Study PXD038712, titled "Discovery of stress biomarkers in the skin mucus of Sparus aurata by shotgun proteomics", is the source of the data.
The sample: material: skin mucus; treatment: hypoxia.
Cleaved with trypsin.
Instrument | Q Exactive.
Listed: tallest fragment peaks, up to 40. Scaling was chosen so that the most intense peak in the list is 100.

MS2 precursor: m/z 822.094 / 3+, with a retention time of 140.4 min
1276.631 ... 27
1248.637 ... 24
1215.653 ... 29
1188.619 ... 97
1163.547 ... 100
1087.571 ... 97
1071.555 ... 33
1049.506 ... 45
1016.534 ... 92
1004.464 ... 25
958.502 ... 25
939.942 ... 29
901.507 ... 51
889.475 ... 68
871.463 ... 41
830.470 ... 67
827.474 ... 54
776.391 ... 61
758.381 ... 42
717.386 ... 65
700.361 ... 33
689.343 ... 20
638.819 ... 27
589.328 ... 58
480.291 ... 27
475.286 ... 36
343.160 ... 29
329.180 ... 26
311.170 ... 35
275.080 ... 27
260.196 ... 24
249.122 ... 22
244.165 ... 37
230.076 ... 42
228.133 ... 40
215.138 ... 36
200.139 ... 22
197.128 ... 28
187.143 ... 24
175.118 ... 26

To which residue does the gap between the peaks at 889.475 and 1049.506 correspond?
The difference is 160.031, which corresponds to cysteine (C) with carbamidomethylation, residue mass 160.031.

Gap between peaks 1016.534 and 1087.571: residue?
Observed 71.037, residue mass 71.037, matched to alanine (A).

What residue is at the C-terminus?
K (lysine).

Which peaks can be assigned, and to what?
260.196: y2, 475.286: y4, 589.328: y5, 717.386: y6, 830.470: y7, 901.507: y8, 1016.534: y9, 1087.571: y10, 1188.619: y11, 776.391: b6, 889.475: b7, 1049.506: b8, 1163.547: b9, 1276.631: b10, 638.819: b10++, 689.343: b11++, 700.361: y6-NH3, 758.381: b6-H2O, 871.463: b7-H2O, 249.122: a2, 1248.637: a10, 187.143: internal-LT-CO, 197.128: internal-LT-H2O, 200.139: internal-NL-CO, 215.138: internal-LT, 228.133: internal-NL, 275.080: internal-C[+57.0215]N, 311.170: internal-NLT-H2O, 329.180: internal-NLT

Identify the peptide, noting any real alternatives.
EFTRLELC[+57.0215]NLTADALQNSQLK
Probability correct: 90%

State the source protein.
Calpain-1 catalytic subunit (CAPN1, A0A671V5F1), residues 340 to 360 (not unique: other genes encoding it, 1).

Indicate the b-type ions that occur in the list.
b6, b7, b8, b9, b10 and b11.